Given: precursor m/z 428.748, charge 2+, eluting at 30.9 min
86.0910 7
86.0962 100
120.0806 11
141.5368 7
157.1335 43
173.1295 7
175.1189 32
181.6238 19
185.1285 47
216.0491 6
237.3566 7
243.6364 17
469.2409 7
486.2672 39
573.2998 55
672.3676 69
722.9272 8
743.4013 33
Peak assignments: y1 175.1189, y4 486.2672, y4 2+ 243.6364, y5 573.2998, y6 672.3676, y7 743.4013, b2 185.1285, y4-NH3 469.2409, a2 157.1335, imm(L/I) 86.0962
Potential peptides:
  IAVSPVDR | very strong, 99%
Modified residues: none
Calculated monoisotopic mass: 855.4814 Da
Intensity explained: 86%
Bond coverage: 5 of 7
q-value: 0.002
Observed mass: 855.481 Da

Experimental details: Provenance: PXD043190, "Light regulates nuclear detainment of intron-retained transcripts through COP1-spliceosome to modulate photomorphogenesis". The biological source of the sample is Arabidopsis thaliana. The sample: genotype: DCS1 overexpression (YFP tag); treatment: immunoprecipitation bait DCS1 (YFP tag). Enzyme: trypsin. Instrument = Orbitrap Fusion; fragmentation = HCD.